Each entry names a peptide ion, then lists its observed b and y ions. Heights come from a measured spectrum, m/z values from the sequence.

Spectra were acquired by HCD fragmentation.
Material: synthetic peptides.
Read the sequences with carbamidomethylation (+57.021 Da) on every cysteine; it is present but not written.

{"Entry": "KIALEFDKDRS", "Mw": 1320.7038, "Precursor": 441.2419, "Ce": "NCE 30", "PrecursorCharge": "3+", "mz_array": [242.186, 253.140, 262.151, 310.654, 377.178, 384.188, 426.307, 448.709, 505.251, 540.770, 555.350, 597.312, 620.300, 767.368, 817.445, 896.411, 1009.495, 1080.532], "intensity_array": [3, 9, 12, 6, 19, 21, 5, 20, 52, 100, 7, 54, 28, 32, 2, 30, 9, 6], "assignment": ["b2", "y4^2+", "y2", "y5^2+", "y3", "y6^2+", "b4", "y7^2+", "y8^2+", "y9^2+", "b5", "y10^2+", "y5", "y6", "b7", "y7", "y8", "y9"]}

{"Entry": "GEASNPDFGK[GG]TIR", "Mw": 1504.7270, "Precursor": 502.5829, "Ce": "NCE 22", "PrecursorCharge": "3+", "mz_array": [175.119, 187.071, 258.108, 344.709, 345.140, 389.251, 418.243, 459.183, 524.283, 581.304, 624.820, 631.389, 660.339, 671.263, 688.410, 835.478, 950.505, 1047.558], "intensity_array": [2, 36, 6, 3, 2, 4, 6, 2, 56, 20, 21, 1, 100, 2, 7, 5, 2, 13], "assignment": ["y1", "b2", "b3", "y5^2+", "b4", "y3", "y6^2+", "b5", "y8^2+", "y9^2+", "y10^2+", "y4", "y11^2+", "b7", "y5", "y6", "y7", "y8"]}

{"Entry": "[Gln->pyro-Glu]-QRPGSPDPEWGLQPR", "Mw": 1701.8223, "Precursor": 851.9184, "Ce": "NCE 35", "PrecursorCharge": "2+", "mz_array": [175.119, 268.140, 272.172, 365.193, 400.230, 422.215, 474.215, 491.759, 509.247, 513.314, 570.336, 595.765, 597.799, 718.352, 721.326, 756.415, 885.458, 947.422, 982.510, 1097.537, 1133.501, 1190.522, 1194.590, 1303.607, 1431.665, 1435.696], "intensity_array": [4, 29, 10, 2, 2, 1, 1, 3, 3, 1, 6, 1, 1, 3, 100, 16, 1, 8, 100, 1, 1, 5, 7, 3, 4, 7], "assignment": ["y1", "b2", "y2", "b3", "y3", "b4", "b9^2+", "y8^2+", "b5", "y4", "y5", "b11^2+", "y10^2+", "y13^2+", "b7", "y6", "y7", "b9", "y8", "y9", "b10", "b11", "y10", "b12", "b13", "y13"]}

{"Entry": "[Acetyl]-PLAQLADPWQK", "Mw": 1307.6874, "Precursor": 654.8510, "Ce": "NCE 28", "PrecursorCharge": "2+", "mz_array": [147.113, 253.155, 275.171, 324.192, 429.229, 452.250, 461.251, 493.259, 528.777, 558.303, 565.334, 636.372, 673.330, 744.367, 751.398, 848.451, 857.452, 985.510, 1056.547, 1169.631], "intensity_array": [16, 100, 7, 79, 2, 35, 4, 1, 2, 75, 40, 8, 22, 42, 1, 1, 35, 25, 18, 5], "assignment": ["y1", "b2", "y2", "b3", "y7^2+", "b4", "y3", "y8^2+", "y9^2+", "y4", "b5", "b6", "y5", "y6", "b7", "b8", "y7", "y8", "y9", "y10"]}

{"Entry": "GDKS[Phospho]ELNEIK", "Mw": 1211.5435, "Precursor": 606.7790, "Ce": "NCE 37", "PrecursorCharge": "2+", "mz_array": [147.113, 173.056, 260.197, 301.151, 389.239, 477.184, 503.282, 520.755, 616.366, 710.276, 745.409, 824.319, 912.407, 953.361], "intensity_array": [100, 7, 64, 10, 8, 3, 26, 4, 18, 6, 25, 4, 5, 5], "assignment": ["y1", "b2", "y2", "b3", "y3", "b8^2+", "y4", "y8^2+", "y5", "b6", "y6", "b7", "y7", "b8"]}

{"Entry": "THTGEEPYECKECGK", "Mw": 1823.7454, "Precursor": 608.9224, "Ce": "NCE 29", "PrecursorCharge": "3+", "mz_array": [147.113, 204.134, 239.114, 340.162, 364.165, 376.664, 391.170, 397.183, 455.691, 493.208, 526.226, 537.223, 585.750, 621.302, 650.271, 655.268, 714.792, 731.301, 743.303, 752.321, 781.333, 793.827, 811.317, 910.376, 915.384, 1044.427, 1073.439, 1170.492], "intensity_array": [9, 8, 83, 14, 14, 8, 18, 2, 5, 9, 7, 6, 59, 8, 7, 36, 6, 3, 38, 2, 25, 100, 3, 23, 10, 5, 10, 21], "assignment": ["y1", "y2", "b2", "b3", "y3", "b7^2+", "y6^2+", "b4", "y7^2+", "y4", "b5", "y8^2+", "y9^2+", "y5", "y10^2+", "b6", "y11^2+", "b12^2+", "y12^2+", "b7", "y6", "y13^2+", "b13^2+", "y7", "b8", "b9", "y8", "y9"]}

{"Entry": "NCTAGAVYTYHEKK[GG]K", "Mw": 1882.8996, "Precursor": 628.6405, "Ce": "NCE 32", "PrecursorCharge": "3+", "mz_array": [147.113, 275.081, 389.251, 392.227, 473.759, 517.346, 524.283, 605.814, 646.388, 655.349, 690.867, 719.378, 754.896, 783.447, 805.420, 885.436, 946.510, 1047.558, 1210.621, 1309.690], "intensity_array": [8, 42, 15, 8, 10, 11, 13, 35, 13, 30, 24, 100, 84, 23, 76, 9, 23, 30, 28, 7], "assignment": ["y1", "b2", "y2", "y5^2+", "y6^2+", "y3", "y7^2+", "y8^2+", "y4", "y9^2+", "y10^2+", "y11^2+", "y12^2+", "y5", "y13^2+", "y14^2+", "y6", "y7", "y8", "y9"]}

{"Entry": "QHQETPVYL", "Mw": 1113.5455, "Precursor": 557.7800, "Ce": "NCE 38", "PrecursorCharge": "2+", "mz_array": [132.102, 266.125, 295.165, 312.640, 361.167, 394.183, 491.286, 523.226, 624.274, 721.326, 820.395], "intensity_array": [41, 59, 100, 10, 8, 36, 54, 19, 59, 5, 19], "assignment": ["y1", "b2", "y2", "b5^2+", "b6^2+", "b3", "y4", "b4", "b5", "b6", "b7"]}

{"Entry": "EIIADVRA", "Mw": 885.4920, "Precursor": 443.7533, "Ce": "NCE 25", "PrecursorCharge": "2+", "mz_array": [243.134, 246.156, 266.148, 322.690, 345.224, 356.218, 379.232, 460.251, 531.289, 644.373], "intensity_array": [25, 4, 2, 30, 40, 3, 1, 44, 100, 73], "assignment": ["b2", "y2", "y5^2+", "y6^2+", "y3", "b3", "y7^2+", "y4", "y5", "y6"]}

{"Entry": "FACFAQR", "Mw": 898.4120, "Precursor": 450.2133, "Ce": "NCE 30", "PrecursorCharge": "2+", "mz_array": [175.119, 219.113, 303.178, 341.160, 374.215, 376.679, 379.143, 521.283, 681.314, 752.351], "intensity_array": [23, 21, 9, 11, 31, 1, 14, 55, 100, 47], "assignment": ["y1", "b2", "y2", "y5^2+", "y3", "y6^2+", "b3", "y4", "y5", "y6"]}

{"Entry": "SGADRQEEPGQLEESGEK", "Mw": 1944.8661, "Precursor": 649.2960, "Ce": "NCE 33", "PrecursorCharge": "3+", "mz_array": [145.061, 147.113, 216.098, 276.155, 308.146, 331.125, 333.177, 372.667, 420.209, 437.188, 485.715, 487.226, 514.226, 537.259, 549.251, 578.255, 615.284, 634.797, 678.294, 730.331, 744.327, 791.378, 808.382, 865.895, 873.370, 901.414, 919.437, 929.924, 976.458, 1027.444, 1073.511, 1155.503], "intensity_array": [16, 9, 4, 3, 2, 2, 9, 6, 22, 6, 2, 9, 4, 40, 21, 7, 9, 2, 41, 2, 37, 49, 2, 2, 100, 6, 9, 2, 28, 11, 33, 8], "assignment": ["b2", "y1", "b3", "y2", "b6^2+", "b4", "y3", "b7^2+", "y4", "b8^2+", "b9^2+", "b5", "b10^2+", "y10^2+", "y5", "b11^2+", "b6", "b12^2+", "y6", "y13^2+", "b7", "y7", "y14^2+", "y15^2+", "b8", "y16^2+", "y8", "y17^2+", "y9", "b10", "y10", "b11"]}

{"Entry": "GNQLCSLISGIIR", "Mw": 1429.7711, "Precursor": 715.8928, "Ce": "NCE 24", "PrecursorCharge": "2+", "mz_array": [172.072, 175.119, 288.203, 300.130, 401.287, 413.214, 458.309, 509.789, 545.341, 566.331, 573.245, 630.361, 658.425, 660.277, 771.509, 773.361, 858.541, 886.445, 973.477, 1018.571, 1131.655, 1143.583, 1256.667, 1259.714], "intensity_array": [6, 9, 14, 46, 3, 25, 22, 2, 54, 1, 9, 14, 42, 3, 17, 9, 48, 9, 4, 100, 38, 4, 2, 3], "assignment": ["b2", "y1", "y2", "b3", "y3", "b4", "y4", "y9^2+", "y5", "y10^2+", "b5", "y11^2+", "y6", "b6", "y7", "b7", "y8", "b8", "b9", "y9", "y10", "b11", "b12", "y11"]}

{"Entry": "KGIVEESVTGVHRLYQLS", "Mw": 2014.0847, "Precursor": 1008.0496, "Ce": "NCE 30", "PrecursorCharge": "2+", "mz_array": [106.050, 110.071, 186.124, 219.134, 299.208, 347.193, 398.276, 527.319, 587.322, 656.361, 696.883, 743.393, 744.894, 753.425, 779.441, 809.415, 834.957, 842.462, 858.949, 898.986, 915.491, 916.500, 943.509, 944.002, 955.528, 1000.531, 1015.568, 1072.590, 1099.599, 1173.637, 1236.658, 1272.706, 1359.738, 1392.759, 1488.781, 1617.823], "intensity_array": [2, 3, 9, 3, 31, 6, 45, 28, 2, 27, 20, 20, 6, 23, 24, 4, 48, 25, 11, 100, 9, 50, 17, 20, 83, 8, 10, 47, 17, 60, 7, 19, 27, 3, 11, 3], "assignment": ["y1", "immonium H", "b2", "y2", "b3", "y3", "b4", "b5", "y10^2+", "b6", "b13^2+", "b7", "y13^2+", "b14^2+", "y6", "y14^2+", "b15^2+", "b8", "y15^2+", "b16^2+", "y16^2+", "y7", "b9", "y17^2+", "b17^2+", "b10", "y8", "y9", "b11", "y10", "b12", "y11", "y12", "b13", "y13", "y14"]}

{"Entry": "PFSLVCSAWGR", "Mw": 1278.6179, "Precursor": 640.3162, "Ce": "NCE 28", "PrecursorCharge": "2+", "mz_array": [175.119, 232.140, 245.128, 332.160, 418.220, 445.245, 489.257, 544.313, 576.289, 591.790, 704.344, 736.320, 835.388, 862.413, 948.472, 1035.504, 1182.572], "intensity_array": [7, 9, 47, 33, 10, 27, 8, 17, 23, 5, 5, 89, 60, 2, 27, 100, 23], "assignment": ["y1", "y2", "b2", "b3", "y3", "b4", "y4", "b5", "y5", "y10^2+", "b6", "y6", "y7", "b8", "y8", "y9", "y10"]}